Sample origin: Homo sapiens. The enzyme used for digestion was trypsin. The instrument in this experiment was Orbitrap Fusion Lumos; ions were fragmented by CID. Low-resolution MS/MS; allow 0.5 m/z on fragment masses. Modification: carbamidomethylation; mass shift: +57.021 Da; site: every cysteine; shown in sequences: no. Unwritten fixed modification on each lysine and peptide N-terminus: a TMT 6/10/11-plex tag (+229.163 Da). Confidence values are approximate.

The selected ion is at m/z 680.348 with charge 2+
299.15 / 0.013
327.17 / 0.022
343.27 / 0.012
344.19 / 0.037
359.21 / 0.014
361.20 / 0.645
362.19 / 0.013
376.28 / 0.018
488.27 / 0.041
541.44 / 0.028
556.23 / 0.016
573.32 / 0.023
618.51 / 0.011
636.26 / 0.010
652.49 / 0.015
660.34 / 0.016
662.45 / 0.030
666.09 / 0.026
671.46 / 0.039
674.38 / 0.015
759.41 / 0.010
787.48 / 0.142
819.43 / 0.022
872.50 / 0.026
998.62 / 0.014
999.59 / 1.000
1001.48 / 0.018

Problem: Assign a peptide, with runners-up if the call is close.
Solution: EEWIPDWR (99%)

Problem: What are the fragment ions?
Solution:
| m/z | ion |
|---|---|
| 361.20 | y2 |
| 573.32 | y4 |
| 872.50 | y6 |
| 359.21 | b1 |
| 488.27 | b2 |
| 674.38 | b3 |
| 787.48 | b4 |
| 999.59 | b6 |
| 344.19 | y2-NH3 |
| 671.46 | precursor-H2O(2+) |
| 362.19 | y2 isotope |